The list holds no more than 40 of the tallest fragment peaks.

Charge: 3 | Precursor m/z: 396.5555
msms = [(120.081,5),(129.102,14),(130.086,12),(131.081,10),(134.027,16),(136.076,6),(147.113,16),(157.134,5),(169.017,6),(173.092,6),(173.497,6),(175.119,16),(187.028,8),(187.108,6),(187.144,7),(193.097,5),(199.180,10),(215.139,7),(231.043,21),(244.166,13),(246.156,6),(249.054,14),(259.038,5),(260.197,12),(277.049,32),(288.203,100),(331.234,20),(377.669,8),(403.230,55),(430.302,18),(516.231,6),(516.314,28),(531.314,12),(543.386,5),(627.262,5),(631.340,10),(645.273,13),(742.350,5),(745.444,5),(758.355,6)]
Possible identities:
  KEEEELVALK | 0.99
Modified residues: none | Chemical formula: C52H90N12O19 | Share of listed intensity explained: 22% | Cleavages seen: 6 of 9 | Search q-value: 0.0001 | Observed mass: 1186.645 Da | Order taken from the database: K1-E4
Explained peaks: 147.113 [y1], 260.197 [y2], 331.234 [y3], 430.302 [y4], 543.386 [y5], 516.231 [b4], 645.273 [b5], 758.355 [b6], 129.102 [y1-H2O], 130.086 [y1-NH3], 627.262 [b5-H2O]

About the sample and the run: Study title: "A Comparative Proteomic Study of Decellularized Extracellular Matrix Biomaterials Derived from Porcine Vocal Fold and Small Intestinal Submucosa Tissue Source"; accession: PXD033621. Derived from Sus scrofa. Conditions of this sample: material: vocal fold; treatment: native (not decellularized). Protein digestion was performed with trypsin. The mass spectrometer used for acquisition was Orbitrap Fusion.